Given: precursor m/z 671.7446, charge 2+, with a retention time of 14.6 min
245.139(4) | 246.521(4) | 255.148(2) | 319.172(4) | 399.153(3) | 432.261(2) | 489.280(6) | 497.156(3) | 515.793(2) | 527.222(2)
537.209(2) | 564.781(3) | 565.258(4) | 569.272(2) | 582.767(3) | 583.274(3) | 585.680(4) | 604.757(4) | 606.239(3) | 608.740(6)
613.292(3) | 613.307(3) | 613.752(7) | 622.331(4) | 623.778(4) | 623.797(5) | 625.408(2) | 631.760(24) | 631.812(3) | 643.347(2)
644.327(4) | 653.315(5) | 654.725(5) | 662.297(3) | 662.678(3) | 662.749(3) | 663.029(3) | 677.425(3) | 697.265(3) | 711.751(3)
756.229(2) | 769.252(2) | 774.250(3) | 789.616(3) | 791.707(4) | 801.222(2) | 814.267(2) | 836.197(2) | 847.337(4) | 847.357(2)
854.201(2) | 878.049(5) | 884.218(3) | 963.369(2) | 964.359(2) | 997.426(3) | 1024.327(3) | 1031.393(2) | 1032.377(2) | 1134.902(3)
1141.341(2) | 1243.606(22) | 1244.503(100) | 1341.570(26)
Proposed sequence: GRS[Phospho]DY[Phospho]DGIGSR
Certainty: fairly high
Molecular formula: C47H77N17O25P2; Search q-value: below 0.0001; Protein's organism: Homo sapiens; Neutral mass: 1341.475 Da
Ion assignments: [(245.14, "y(5)++"), (319.17, "y(3)"), (432.26, "y(4)"), (489.28, "y(5)"), (662.75, "precursor-H2O++"), (756.23, "b(6)-H3PO4"), (836.20, "b(6)-H2O"), (847.34, "y(7)"), (854.20, "b(6)"), (1024.33, "b(8)"), (1031.39, "y(9)-H3PO4")]

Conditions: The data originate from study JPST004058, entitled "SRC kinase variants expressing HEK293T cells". This one is from Homo sapiens. Experimental condition: strain: HEK293T; material: cell lysate; extract: TiO2 phosphopeptide enrichment. Cleavage enzyme: trypsin.